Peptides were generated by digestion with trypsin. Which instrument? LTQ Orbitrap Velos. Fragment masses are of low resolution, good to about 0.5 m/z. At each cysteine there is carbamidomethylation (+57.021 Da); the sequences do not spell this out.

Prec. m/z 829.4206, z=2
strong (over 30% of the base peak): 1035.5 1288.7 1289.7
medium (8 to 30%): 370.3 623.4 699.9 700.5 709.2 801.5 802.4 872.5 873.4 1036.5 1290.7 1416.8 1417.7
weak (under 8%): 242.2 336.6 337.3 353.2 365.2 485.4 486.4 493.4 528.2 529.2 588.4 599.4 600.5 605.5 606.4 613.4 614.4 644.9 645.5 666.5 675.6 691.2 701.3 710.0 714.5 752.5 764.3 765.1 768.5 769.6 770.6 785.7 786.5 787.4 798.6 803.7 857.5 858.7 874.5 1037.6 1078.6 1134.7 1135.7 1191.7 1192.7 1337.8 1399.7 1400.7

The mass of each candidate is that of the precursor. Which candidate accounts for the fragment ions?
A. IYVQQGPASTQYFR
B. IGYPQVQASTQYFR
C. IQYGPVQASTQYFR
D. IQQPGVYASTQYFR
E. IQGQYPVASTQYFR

The answer is D. Matching the b and y ions to the spectrum gives 8 for A, 8 for B, 10 for C, 17 for D and 11 for E.

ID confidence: 99%
Explained peaks: 242.2 is b2 | 353.2 is b3-NH3 | 370.3 is b3 | 485.4 is y3 | 605.5 is b6-H2O | 613.4 is y4 | 623.4 is b6 | 644.9 is y11++ | 699.9 is y12-H2O++ | 709.2 is y12++ | 714.5 is y5 | 768.5 is b7-H2O | 769.6 is b7-NH3 | 786.5 is b7 | 787.4 is b7 iso1 | 801.5 is y6 | 802.4 is y6 iso1 | 857.5 is b8 | 872.5 is y7 | 873.4 is y7 iso1 | 1035.5 is y8 | 1036.5 is y8 iso1 | 1134.7 is y9 | 1191.7 is y10 | 1192.7 is y10 iso1 | 1288.7 is y11 | 1289.7 is y11 iso1 | 1399.7 is y12-NH3 | 1400.7 is y12-NH3 iso1 | 1416.8 is y12 | 1417.7 is y12 iso1